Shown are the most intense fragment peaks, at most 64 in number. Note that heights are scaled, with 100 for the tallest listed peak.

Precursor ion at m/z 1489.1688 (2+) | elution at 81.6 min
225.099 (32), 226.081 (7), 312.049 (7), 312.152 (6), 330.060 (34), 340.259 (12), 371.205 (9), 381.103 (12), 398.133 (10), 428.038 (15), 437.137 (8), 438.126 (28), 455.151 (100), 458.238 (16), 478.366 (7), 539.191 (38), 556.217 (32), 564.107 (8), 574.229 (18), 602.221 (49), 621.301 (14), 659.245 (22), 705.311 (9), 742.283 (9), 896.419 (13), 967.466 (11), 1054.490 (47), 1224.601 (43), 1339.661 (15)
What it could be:
1) [Gln->pyro-Glu]-QNGDGFGTSLTYDIWDGISAGFAYSHSK | strong, 90%
Modifications: cyclisation to pyroglutamate on the N-terminus
Formula: C134H185N33O45
Monoisotopic mass: 2976.3202 Da
Explained intensity: 71%
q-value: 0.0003
Neutral mass: 2976.323 Da
Order taken from the database: Q1-N2, G3-D4, T8-D16, G17-I18, G21-A23, H26-K28
Assigned peaks: 455.15 [b5], 602.22 [b6], 1054.49 [y10], 1224.60 [y12], 225.10 [internal SH], 438.13 [b5-NH3], 659.25 [b7], 574.23 [a6], 458.24 [y4], 621.30 [y5], 896.42 [y8], 381.10 [b4-NH3], 967.47 [y9], 398.13 [b4], 371.21 [y3], 742.28 [b8-H2O], 437.14 [b5-H2O], 226.08 [b2]

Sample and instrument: Proteins were digested with trypsin.